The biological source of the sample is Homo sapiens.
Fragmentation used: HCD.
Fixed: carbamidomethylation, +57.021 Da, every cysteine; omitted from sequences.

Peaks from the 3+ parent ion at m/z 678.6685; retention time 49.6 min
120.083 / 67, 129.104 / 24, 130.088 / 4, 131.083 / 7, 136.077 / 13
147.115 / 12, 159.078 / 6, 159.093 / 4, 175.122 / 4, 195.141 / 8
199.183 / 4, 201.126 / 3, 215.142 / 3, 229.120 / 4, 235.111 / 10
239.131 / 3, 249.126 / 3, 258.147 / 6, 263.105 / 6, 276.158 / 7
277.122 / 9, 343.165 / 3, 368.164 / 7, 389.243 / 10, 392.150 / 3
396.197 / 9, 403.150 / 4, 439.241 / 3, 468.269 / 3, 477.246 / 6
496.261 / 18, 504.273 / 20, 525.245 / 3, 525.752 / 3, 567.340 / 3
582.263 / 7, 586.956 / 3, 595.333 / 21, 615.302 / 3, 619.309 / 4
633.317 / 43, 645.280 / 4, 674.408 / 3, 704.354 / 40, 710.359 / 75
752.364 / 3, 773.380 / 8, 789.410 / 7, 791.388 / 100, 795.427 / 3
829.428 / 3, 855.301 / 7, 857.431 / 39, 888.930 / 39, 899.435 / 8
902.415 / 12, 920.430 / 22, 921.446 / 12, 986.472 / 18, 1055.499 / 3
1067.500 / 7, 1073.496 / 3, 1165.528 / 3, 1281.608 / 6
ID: TRKFGYVDFESAEDLEK
Match confidence: 0.99
Mods: none | Formula: C91H136N22O31 | Error: +4.7 ppm | Intensity explained: 66% | Bonds covered: 11 of 16 | Source protein: Nucleolin (NCL, P19338) | Measured neutral mass: 2032.984 Da | Stretches of unproven order: T1-R2, K3-Y6, V7-D8
Annotation: 791.39 = y7; 120.08 = imm F; 633.32 = y5; 704.35 = y6; 888.93 = y15²⁺; 129.10 = y1-H2O; 920.43 = y8; 504.27 = y4; 496.26 = internal KFGY; 136.08 = imm Y; 902.42 = y8-H2O; 147.12 = y1; 389.24 = y3; 235.11 = internal DF-CO; 396.20 = y7²⁺; 277.12 = internal FE; 773.38 = y7-H2O; 368.16 = internal FGY; 276.16 = y2; 131.08 = internal SA-CO; 1067.50 = y9; 258.15 = y2-H2O; 263.11 = internal DF; 1281.61 = y11; 159.08 = internal SA; 130.09 = y1-NH3; 229.12 = internal DL; 403.15 = internal SAED; 615.30 = y5-H2O; 249.13 = internal FE-CO; 392.15 = internal DFE; 525.25 = y9-H2O²⁺; 201.13 = internal DL-CO